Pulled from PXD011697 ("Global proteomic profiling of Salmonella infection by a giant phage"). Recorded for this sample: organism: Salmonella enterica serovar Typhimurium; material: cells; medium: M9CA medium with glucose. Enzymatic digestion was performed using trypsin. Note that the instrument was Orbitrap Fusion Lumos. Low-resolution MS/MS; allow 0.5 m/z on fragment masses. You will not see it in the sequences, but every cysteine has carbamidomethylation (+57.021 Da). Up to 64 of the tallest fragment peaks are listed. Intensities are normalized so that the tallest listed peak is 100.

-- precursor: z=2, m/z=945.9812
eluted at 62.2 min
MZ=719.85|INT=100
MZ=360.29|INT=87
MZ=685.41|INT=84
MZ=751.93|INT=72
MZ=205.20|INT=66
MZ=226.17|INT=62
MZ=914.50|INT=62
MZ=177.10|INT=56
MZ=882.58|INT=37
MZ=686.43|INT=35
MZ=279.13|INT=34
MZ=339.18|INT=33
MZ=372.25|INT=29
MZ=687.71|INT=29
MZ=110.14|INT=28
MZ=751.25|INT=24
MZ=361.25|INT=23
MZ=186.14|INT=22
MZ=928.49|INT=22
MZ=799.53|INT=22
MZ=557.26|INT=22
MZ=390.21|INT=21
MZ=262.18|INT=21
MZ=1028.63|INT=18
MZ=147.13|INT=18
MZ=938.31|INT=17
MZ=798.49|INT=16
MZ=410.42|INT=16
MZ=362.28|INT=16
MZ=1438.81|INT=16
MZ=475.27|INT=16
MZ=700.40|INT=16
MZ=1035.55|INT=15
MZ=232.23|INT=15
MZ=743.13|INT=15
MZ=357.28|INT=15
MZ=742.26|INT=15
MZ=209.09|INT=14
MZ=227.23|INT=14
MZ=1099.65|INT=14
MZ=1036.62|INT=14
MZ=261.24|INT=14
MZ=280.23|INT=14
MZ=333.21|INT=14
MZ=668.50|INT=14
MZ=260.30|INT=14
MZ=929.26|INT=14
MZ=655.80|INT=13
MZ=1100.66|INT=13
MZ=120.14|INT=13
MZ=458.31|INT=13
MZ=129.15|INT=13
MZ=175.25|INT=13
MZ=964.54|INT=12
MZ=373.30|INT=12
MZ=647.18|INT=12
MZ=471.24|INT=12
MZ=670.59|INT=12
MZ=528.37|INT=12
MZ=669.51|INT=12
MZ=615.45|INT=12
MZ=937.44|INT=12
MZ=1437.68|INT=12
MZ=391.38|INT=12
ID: GFGQPQLAM[Oxidation]M[Oxidation]LPLDGRK, 0.98
Modifications: oxidation on M9 and oxidation on M10; Formula: C82H135N23O24S2; Monoisotopic mass: 1889.9492 Da; Bond coverage: 10 of 16; Precursor neutral mass: 1889.948 Da
Fragment ions: imm F (120.14) | y1-H2O (129.15) | y1 (147.13) | a2 (177.10) | b2 (205.20) | b3 (262.18) | y3 (360.29) | y3 13C (361.25) | b4-H2O (372.25) | b4 (390.21) | y4-NH3 (458.31) | y4 (475.27) | b6 (615.45) | y6-NH3 (668.50) | y6 (685.41) | y6 13C (686.43) | a7 (700.40) | y7 (798.49) | b8 (799.53) | b9-H2O (928.49)